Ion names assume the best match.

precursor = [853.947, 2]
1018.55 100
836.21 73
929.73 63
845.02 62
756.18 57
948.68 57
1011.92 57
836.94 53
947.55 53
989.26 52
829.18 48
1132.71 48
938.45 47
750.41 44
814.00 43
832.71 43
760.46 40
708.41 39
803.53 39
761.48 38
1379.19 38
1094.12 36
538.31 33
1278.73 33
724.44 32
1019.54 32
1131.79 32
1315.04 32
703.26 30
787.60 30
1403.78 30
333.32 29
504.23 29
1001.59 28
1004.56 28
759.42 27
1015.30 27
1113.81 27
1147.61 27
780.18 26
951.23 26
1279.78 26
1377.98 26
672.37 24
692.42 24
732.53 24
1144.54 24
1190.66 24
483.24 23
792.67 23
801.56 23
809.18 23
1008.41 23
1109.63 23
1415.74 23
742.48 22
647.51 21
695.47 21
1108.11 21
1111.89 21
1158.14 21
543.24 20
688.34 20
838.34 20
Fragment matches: 647.51 -> y7+, 761.48 -> y8+ +N, 947.55 -> y9+ +W, 1018.55 -> y10+ +A, 1131.79 -> y11+ +L, 1278.73 -> y12+ +F, 760.46 -> b8+, 1001.59 -> y10-NH3+, 801.56 -> y16-H2O++, 672.37 -> b7-NH3+, 742.48 -> b8-H2O+, 845.02 -> prec-H2O++, 1019.54 -> y10+ iso1, 1279.78 -> y12+ iso1
Sequences that fit:
1) SNGAVFLAWNAISGATK | 0.99
Mods: none
Formula: C77H119N21O23
Calculated monoisotopic mass: 1705.8788 Da
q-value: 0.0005
Neutral mass: 1705.879 Da

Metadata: Species listed for the study: Bathymodiolus thermophilus and Bathymodiolus azoricus. Conditions of this sample: material: gill tissue. The proteins were cleaved with trypsin. Low-resolution MS/MS; allow 0.5 m/z on fragment masses.